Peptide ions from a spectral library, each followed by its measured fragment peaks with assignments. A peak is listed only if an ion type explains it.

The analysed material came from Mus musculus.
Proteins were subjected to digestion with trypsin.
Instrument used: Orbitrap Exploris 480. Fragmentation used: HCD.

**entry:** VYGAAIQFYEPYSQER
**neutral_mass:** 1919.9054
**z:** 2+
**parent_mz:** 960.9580
Mass,int,annotation
120.081,25,imm. F
136.076,56,imm. Y
175.119,49,y1
200.103,23,int. GAA
235.144,32,a2
263.139,18,b2
292.129,34,int. YGA
313.188,31,int. AIQ
320.160,36,b3
391.199,17,b4
434.242,28,a5
462.238,27,b5
575.320,12,b6
762.342,24,y6-NH3
779.368,100,y6
908.410,33,y7
909.413,33,y7 iso1
1071.474,51,y8
1072.472,59,y8 iso1
1218.545,47,y9
1329.588,25,y10-NH3
1330.586,34,y10-NH3 iso1
1346.605,46,y10
1459.682,14,y11
//
Posterior probability: 0.99

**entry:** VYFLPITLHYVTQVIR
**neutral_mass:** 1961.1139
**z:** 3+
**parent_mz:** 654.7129
Mass,int,annotation
110.071,16,imm. H
120.080,40,imm. F
136.075,100,imm. Y
173.127,3,int. VT-CO
175.119,15,y1
183.149,24,int. LP-CO
187.143,4,int. IT-CO
197.128,3,int. IT-H2O
200.139,4,int. QV-CO
201.123,3,int. VT
211.144,17,int. LP
215.138,6,int. IT
223.155,2,int. LH-CO
228.133,3,int. QV
233.164,16,int. FL-CO
235.144,84,a2
245.131,3,b2-H2O
251.149,4,int. LH
261.159,8,int. FL
263.138,58,b2
273.134,2,int. HY-CO
283.144,13,int. YF-CO
288.203,3,y2
294.180,13,int. PIT-H2O
301.129,3,int. HY
311.137,11,int. YF
312.191,24,int. PIT
352.198,6,int. TLH
358.213,3,int. FLP
410.207,17,b3
425.276,9,int. LPIT
508.288,23,y8 2+
515.330,3,y4
562.336,8,int. PITLH
564.826,4,y9 2+
615.352,15,y10 2+
616.374,17,y5
671.897,5,y11 2+
711.423,3,y12-H2O 2+
711.915,4,y12-NH3 2+
715.446,27,y6
720.421,62,y12 2+
725.395,6,int. PITLHY
776.966,9,y13 2+
777.466,10,y13 2+ iso1
850.492,3,y14 2+
850.995,5,y14 2+ iso1
878.508,56,y7
998.539,2,y8-NH3
1015.566,61,y8
1128.649,20,y9
1229.699,26,y10
1342.784,8,y11
1439.837,17,y12
//
Posterior probability: 0.99